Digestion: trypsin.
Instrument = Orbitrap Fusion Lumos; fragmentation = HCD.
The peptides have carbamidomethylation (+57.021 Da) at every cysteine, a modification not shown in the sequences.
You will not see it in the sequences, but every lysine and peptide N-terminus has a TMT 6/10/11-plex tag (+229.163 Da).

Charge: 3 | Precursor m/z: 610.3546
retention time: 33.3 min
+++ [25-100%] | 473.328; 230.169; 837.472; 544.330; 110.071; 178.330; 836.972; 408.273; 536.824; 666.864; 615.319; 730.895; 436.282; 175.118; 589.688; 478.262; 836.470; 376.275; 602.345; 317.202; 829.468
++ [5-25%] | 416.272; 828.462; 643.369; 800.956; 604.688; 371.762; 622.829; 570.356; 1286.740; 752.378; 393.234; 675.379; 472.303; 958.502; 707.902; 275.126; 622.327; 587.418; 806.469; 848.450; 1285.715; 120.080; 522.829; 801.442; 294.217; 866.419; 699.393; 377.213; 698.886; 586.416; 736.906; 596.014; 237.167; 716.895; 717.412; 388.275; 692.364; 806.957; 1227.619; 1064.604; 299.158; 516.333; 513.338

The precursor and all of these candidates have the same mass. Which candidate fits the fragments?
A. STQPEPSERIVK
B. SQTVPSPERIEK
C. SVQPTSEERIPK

Candidate C. Count the b and y ions that match: 3 for A, 4 for B and 14 for C.

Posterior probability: 0.99
Peak labels: {"230.169": "tag ion", "237.167": "y2++", "317.202": "b1", "371.762": "y4++", "376.275": "y1", "388.275": "a2", "416.272": "b2", "436.282": "y5++", "473.328": "y2", "516.333": "a3", "544.330": "b3", "586.416": "y3", "604.688": "precursor-NH3+++", "622.327": "b9++", "622.829": "b9++ iso1", "643.369": "y9++", "698.886": "y10-NH3++", "699.393": "y10-NH3++ iso1", "829.468": "b6", "958.502": "b7", "1285.715": "y9"}